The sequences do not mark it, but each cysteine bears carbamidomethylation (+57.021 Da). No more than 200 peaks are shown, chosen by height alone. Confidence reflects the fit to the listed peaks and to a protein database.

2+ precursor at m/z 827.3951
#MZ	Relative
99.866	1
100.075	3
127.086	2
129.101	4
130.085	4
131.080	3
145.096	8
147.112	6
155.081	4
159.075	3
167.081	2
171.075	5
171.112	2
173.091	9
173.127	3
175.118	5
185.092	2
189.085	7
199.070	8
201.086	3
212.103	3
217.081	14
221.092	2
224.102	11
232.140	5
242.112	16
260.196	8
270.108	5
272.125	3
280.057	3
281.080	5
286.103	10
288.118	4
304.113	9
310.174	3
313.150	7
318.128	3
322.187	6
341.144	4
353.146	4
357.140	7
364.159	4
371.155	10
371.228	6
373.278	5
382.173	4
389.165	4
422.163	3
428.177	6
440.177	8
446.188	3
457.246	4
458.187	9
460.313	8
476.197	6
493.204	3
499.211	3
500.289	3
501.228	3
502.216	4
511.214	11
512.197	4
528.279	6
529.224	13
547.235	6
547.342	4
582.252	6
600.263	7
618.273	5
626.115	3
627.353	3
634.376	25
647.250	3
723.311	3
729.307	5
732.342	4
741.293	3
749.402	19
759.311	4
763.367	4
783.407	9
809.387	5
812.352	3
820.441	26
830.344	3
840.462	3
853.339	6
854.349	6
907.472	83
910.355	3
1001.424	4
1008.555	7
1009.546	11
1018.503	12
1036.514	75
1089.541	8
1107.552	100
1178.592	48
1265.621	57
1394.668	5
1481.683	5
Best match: ATSESAAESADSSSLLK
Reliability: near certain
Mass error: +0.9 ppm | Matched intensity: 74% | Species: Pisum sativum | Stretches of unproven order: A1-T2
Peak annotations:
| m/z | ion |
|---|---|
| 147.112 | y1 |
| 260.196 | y2 |
| 373.278 | y3 |
| 460.313 | y4 |
| 547.342 | y5 |
| 634.376 | y6 |
| 749.402 | y7 |
| 820.441 | y8 |
| 907.472 | y9 |
| 1036.514 | y10 |
| 1107.552 | y11 |
| 1178.592 | y12 |
| 1265.621 | y13 |
| 1394.668 | y14 |
| 1481.683 | y15 |
| 173.091 | b2 |
| 389.165 | b4 |
| 476.197 | b5 |
| 547.235 | b6 |
| 618.273 | b7 |
| 129.101 | y1-H2O |
| 130.085 | y1-NH3 |
| 1018.503 | y10-H2O |
| 1089.541 | y11-H2O |
| 732.342 | y15-H2O++ |
| 155.081 | b2-H2O |
| 242.112 | b3-H2O |
| 371.155 | b4-H2O |
| 458.187 | b5-H2O |
| 529.224 | b6-H2O |
| 600.263 | b7-H2O |
| 729.307 | b8-H2O |
| 145.096 | a2 |
| 131.080 | internal SA-CO |
| 159.075 | internal SA |
| 171.075 | internal TS-H2O |
| 189.085 | internal TS |
| 199.070 | internal SE-H2O |
| 201.086 | internal AE |
| 217.081 | internal SE |
| 270.108 | internal ESA-H2O |
| 272.125 | internal AAE |
| 286.103 | internal SES-H2O |
| 288.118 | internal ESA |
| 304.113 | internal SES |
| 318.128 | internal TSE |

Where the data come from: The specimen is from Lathyrus oleraceus. Sample conditions: material: chloroplast membrane fraction; extract: sucrose gradient membrane fraction, in-gel tryptic digest. Digest: trypsin. The peptides were measured on Orbitrap Eclipse.